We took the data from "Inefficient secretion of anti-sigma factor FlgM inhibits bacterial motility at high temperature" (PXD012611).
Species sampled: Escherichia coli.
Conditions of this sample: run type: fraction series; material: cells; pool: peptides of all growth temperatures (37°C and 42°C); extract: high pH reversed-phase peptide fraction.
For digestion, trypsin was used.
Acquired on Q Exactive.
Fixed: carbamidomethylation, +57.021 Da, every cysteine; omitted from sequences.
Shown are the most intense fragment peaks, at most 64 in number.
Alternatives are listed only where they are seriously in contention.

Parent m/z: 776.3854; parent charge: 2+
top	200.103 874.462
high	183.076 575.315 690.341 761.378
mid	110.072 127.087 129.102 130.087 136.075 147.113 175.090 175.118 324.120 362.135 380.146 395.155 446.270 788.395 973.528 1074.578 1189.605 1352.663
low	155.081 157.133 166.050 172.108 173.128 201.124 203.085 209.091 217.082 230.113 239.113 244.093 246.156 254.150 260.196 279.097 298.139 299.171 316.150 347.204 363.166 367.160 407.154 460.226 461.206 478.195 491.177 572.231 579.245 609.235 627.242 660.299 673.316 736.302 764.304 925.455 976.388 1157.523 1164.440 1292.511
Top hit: AQYDTVLAN(deam)EVTAR 0.99
PTMs: deamidation on N9
Chemical formula: C66H106N18O25
Theoretical neutral mass: 1550.7577 Da
Precursor error: -0.9 ppm
Explained intensity: 71%
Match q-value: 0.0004
Protein match: Outer membrane protein TolC (tolC, P02930)
Location: 181-194
Species: Escherichia coli
Marked peaks:
200.103 b2
874.462 y8
761.378 y7
690.341 y6
575.315 y5
183.076 b2-NH3
1352.663 y12
973.528 y9
1074.578 y10
1189.605 y11
136.075 Y immonium
175.118 y1
380.146 internal YDT
362.135 internal YDT-H2O
446.270 y4
347.204 y3
363.166 b3
279.097 internal YD
316.150 internal DTV
173.128 internal TV-CO
298.139 internal DTV-H2O
478.195 b4
660.299 b6-H2O
579.245 b5
217.082 internal DT
201.124 internal TV
172.108 a2
246.156 y2
407.154 internal QYD
673.316 y6-NH3